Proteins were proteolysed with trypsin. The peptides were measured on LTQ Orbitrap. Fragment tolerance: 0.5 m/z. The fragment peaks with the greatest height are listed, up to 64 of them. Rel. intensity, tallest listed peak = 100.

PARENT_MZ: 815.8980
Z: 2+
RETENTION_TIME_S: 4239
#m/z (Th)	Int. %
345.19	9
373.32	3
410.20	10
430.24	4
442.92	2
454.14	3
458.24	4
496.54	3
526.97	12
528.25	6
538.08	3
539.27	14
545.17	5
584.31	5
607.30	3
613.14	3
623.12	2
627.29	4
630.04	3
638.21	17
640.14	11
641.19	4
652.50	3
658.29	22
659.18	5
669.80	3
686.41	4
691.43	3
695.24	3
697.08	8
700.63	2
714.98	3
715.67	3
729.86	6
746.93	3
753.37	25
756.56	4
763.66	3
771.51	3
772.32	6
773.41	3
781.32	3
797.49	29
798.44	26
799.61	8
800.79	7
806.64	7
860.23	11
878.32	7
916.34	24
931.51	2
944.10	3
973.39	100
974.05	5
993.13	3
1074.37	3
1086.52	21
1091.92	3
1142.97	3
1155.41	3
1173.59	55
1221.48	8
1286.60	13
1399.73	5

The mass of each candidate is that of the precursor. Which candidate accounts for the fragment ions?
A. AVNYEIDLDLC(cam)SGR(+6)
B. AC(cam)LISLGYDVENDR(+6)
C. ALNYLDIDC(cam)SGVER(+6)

AC(cam)LISLGYDVENDR(+6), candidate B. The matched b and y ions number 1 for A, 19 for B and 1 for C.

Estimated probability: 0.99
Matched peaks: 345.19: b3 | 410.20: y3 | 430.24: a4 | 458.24: b4 | 539.27: y4 | 545.17: b5 | 638.21: y5 | 658.29: b6 | 659.18: b6 M+1 | 753.37: y6 | 878.32: b8 | 916.34: y7 | 973.39: y8 | 1086.52: y9 | 1173.59: y10 | 1221.48: b11 | 1286.60: y11 | 1399.73: y12